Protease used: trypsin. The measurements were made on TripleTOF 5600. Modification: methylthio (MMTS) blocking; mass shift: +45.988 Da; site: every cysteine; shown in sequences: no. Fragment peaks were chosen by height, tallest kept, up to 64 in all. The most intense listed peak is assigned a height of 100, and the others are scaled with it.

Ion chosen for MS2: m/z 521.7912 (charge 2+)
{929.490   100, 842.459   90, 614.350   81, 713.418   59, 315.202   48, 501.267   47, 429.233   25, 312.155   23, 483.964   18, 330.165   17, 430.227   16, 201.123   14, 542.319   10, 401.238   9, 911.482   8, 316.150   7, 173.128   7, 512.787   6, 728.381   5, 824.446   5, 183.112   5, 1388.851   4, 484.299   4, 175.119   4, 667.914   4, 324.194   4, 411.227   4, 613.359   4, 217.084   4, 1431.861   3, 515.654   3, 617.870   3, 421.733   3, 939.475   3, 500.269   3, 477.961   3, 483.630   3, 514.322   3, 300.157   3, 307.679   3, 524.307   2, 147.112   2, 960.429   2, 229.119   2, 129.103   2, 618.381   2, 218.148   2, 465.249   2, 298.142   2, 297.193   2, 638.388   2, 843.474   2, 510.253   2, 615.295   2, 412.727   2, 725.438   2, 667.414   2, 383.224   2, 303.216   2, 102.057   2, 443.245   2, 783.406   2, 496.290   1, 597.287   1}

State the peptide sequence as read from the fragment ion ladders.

Precursor record: m/z 521.7912 | charge 2+ | neutral mass 1041.568 Da.

y series, C-terminal residue first, counted from water plus a proton (19.018):
y1 147.112: +128.094 = K
y2 218.148: +71.036 = A
y3 315.202: +97.054 = P
y4 430.227: +115.025 = D
y5 501.267: +71.040 = A
y6 614.350: +113.083 = L/I
y7 713.418: +99.068 = V
y8 842.459: +129.041 = E
y9 929.490: +87.031 = S
Gap between the last y ion and the whole peptide (MH+): 113.09 = L/I

b-ion series, N-terminus onward, starting at 1.007 (a proton):
b2 201.123: +200.116 = a gap, perhaps L/I + S, or T + V
b3 330.165: +129.042 = E
b4 429.233: +99.068 = V
b5 542.319: +113.086 = L/I
b6 613.359: +71.040 = A
b7 728.381: +115.022 = D
Remaining mass between the last b ion and MH+ - H2O: 296.18 = an unresolved gap

ISEVIADPAK matches; calculated mass 1041.571 Da. The mass differences alone cannot distinguish L from I.

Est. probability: 0.99
Labelled peaks: y9 at 929.490 | y8 at 842.459 | y6 at 614.350 | y7 at 713.418 | y3 at 315.202 | y5 at 501.267 | b4 at 429.233 | b3-H2O at 312.155 | b3 at 330.165 | y4 at 430.227 | b2 at 201.123 | b5 at 542.319 | a4 at 401.238 | y9-H2O at 911.482 | int SEV at 316.150 | a2 at 173.128 | p-H2O 2+ at 512.787 | b7 at 728.381 | y8-H2O at 824.446 | b2-H2O at 183.112 | b4-H2O at 411.227 | b6 at 613.359 | y8 2+ at 421.733 | a5 at 514.322 | int IAD at 300.157 | y6 2+ at 307.679 | b5-H2O at 524.307 | y1 at 147.112 | int EV at 229.119 | y1-H2O at 129.103 | y2 at 218.148 | y9 2+ at 465.249 | int SEV-H2O at 298.142 | y3-H2O at 297.193 | y8-H2O 2+ at 412.727